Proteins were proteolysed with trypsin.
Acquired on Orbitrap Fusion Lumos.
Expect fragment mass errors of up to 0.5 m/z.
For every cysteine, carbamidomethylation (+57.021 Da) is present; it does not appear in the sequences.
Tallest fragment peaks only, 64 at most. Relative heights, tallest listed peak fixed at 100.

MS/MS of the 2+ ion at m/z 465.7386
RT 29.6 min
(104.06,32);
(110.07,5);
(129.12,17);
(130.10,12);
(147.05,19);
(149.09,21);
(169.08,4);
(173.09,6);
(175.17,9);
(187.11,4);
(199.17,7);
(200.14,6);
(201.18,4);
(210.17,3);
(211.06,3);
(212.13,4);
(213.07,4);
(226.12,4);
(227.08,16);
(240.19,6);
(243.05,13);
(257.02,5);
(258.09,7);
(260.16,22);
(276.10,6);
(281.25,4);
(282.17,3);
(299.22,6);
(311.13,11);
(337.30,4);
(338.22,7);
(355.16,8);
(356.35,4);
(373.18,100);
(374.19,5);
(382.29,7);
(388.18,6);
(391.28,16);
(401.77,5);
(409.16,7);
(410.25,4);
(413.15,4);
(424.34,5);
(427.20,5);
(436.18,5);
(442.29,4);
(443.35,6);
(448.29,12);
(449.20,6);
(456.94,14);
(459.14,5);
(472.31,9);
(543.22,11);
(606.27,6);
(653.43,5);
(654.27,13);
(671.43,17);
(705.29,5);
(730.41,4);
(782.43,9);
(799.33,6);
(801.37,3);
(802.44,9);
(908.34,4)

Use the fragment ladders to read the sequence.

Precursor m/z = 465.7386, charge = 2+, neutral mass = 929.463 Da.

y ladder as read from the C-terminus, with water plus a proton (19.018) as the base:
y1 147.05: +128.03 = K/Q
y2 276.10: +129.05 = E
y3 373.18: +97.08 = P
y4 472.31: +99.13 = V
y5 543.22: +70.91 = A
y6 671.43: +128.21 = K/Q
y7 799.33: +127.90 = K/Q
From: last y ion; to: whole peptide (MH+); difference: 131.14 = M

b ions: N-terminus first, starting mass one proton (1.007):
b2 260.16: +259.15 = tentatively C(+57.02) + V, or K/Q + M, order unknown
b3 388.18: +128.02 = K/Q
b4 459.14: +70.96 = A

Spectrum assigned to MQQAVPEK (calc. 929.464 Da). These steps cannot tell K from Q.

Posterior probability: 0.99
Fragment ions: y1-18 = 129.12, y1 = 147.05, b2-17 = 243.05, y2-18 = 258.09, b2 = 260.16, y2 = 276.10, y3-18 = 355.16, y3 = 373.18, y3 iso1 = 374.19, b3 = 388.18, y7-18(2+) = 391.28, b4-17 = 442.29, p-18(2+) = 456.94, b4 = 459.14, y4 = 472.31, y5 = 543.22, y6-18 = 653.43, y6-17 = 654.27, y6 = 671.43, y7-17 = 782.43, y7 = 799.33